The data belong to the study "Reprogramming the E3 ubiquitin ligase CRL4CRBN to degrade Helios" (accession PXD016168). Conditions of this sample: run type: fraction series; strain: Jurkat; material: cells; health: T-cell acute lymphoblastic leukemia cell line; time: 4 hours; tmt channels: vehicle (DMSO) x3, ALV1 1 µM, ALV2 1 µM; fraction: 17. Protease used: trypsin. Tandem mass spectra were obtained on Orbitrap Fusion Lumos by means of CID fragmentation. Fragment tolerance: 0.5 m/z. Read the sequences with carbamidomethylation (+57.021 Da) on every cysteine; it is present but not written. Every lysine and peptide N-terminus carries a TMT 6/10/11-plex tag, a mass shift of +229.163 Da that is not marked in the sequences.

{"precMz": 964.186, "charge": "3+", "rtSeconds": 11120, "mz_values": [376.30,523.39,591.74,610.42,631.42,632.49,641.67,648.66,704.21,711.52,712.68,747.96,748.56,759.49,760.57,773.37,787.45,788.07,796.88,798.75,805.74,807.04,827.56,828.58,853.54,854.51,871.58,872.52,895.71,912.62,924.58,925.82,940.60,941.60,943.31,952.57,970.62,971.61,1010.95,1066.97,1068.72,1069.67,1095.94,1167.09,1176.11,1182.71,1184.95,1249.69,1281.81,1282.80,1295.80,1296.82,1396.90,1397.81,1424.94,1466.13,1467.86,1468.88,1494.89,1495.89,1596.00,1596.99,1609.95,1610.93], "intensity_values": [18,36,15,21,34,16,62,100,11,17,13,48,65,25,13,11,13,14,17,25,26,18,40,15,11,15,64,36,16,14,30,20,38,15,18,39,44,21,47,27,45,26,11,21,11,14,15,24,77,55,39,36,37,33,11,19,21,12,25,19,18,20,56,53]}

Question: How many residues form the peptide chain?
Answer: A total of 22 residues.

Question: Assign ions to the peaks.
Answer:
ion	m/z
y1	376.30
y2	523.39
y3	610.42
y4	711.52
y5	871.58
y6	970.62
y9	1281.81
y9(2+)	641.67
y10	1396.90
y11	1467.86
y12	1596.00
y12(2+)	798.75
b4	631.42
b6	827.56
b7	940.60
b8	1068.72
b9	1182.71
b12	1494.89
b12(2+)	747.96
b13	1609.95
b13(2+)	805.74
b17(2+)	1010.95
b20(2+)	1184.95
y5-H2O	853.54
b15-H2O(2+)	895.71
b10 or y21(2+)	1295.80
b4+i	632.49
b6+i	828.58
y5+i	872.52
b7+i	941.60
y6+i	971.61
b8+i	1069.67
y9+i	1282.80
y10+i	1397.81
y11+i	1468.88
b12+i	1495.89
y12+i	1596.99
b13+i	1610.93

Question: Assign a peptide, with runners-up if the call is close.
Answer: ASENPVLQNIQADPTIVCTSFK (0.99)

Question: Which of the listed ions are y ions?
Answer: y1, y2, y3, y4, y5, y6, y9, y10, y11 and y12.

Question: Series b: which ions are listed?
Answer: b4, b6, b7, b8, b9, b12, b13, b17 and b20.